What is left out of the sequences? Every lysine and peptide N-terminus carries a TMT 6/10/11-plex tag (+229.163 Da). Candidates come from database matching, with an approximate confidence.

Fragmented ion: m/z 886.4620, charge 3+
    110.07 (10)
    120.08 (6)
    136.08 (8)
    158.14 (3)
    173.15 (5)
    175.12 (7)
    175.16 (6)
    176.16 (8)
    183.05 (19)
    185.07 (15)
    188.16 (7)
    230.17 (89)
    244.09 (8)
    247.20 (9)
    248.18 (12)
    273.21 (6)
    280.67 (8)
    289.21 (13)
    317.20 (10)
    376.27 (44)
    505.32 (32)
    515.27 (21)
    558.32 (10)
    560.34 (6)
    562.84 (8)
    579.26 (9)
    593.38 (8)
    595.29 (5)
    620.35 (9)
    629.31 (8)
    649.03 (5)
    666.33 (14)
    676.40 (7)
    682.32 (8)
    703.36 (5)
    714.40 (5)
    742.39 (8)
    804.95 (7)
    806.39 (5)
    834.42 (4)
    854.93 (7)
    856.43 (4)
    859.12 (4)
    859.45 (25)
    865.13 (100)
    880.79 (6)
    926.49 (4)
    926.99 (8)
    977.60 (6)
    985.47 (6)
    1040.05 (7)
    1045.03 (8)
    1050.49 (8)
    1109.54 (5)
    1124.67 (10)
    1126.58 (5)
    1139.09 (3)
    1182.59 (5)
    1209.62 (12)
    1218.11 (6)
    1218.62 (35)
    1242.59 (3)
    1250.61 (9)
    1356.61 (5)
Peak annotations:
y(1) +K 376.27
y(2) +E 505.32
y(3) +D 620.35
y(4) +K 977.60
y(5) +F 1124.67
y(5)++ 562.84
y(7)++ +NI 676.40
y(9)++ +QE 804.95
y(11)++ +NE 926.49
y(13)++ +NI 1040.05
b(1) +S 317.20
b(3) +M(ox)D 579.26
b(5) +NI 806.39
b(3)-CH4SO 515.27
b(4)-CH4SO 629.31
b(5)-CH4SO 742.39
b(6)-CH4SO 856.43
b(7)-CH4SO 985.47
a(1) 289.21
precursor-CH4SO+++ 865.13
precursor-NH3+++ 880.79
F immonium 120.08
whole tag 230.17
y(11)++ 13C 926.99
Best match: SM(ox)DNINEQENIFKDEK
Probability correct: 0.99
Mods: oxidation on M2
Molecular formula: C105[13C]12H188N25[15N]3O39S
Theoretical neutral mass: 2656.3623 Da
Explained intensity: 56%
Cleavages seen: 10 of 15
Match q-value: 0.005
Protein: Uncharacterized protein (PF3D7_1308000, C0H5A5)
Measured neutral mass: 2656.364 Da
Cleavage: one end was not made by the enzyme
Order taken from the database: M2-D3, N4-I5, N6-E7, Q8-E9, N10-I11

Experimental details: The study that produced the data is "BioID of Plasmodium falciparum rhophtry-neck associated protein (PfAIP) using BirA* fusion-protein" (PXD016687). Source species: Plasmodium falciparum. Conditions of this sample: material: schizont-infected erythrocytes; genotype: PfAIP-2xFKBP-GFP with mCherry-FRB-BirA* ligase; extract: streptavidin enrichment of biotinylated proteins; method: TMT labelling, nanoLC-MS/MS Q Exactive Plus, positive DDA; mixed samples: rapalog-treated and untreated. Proteolytic enzyme: trypsin.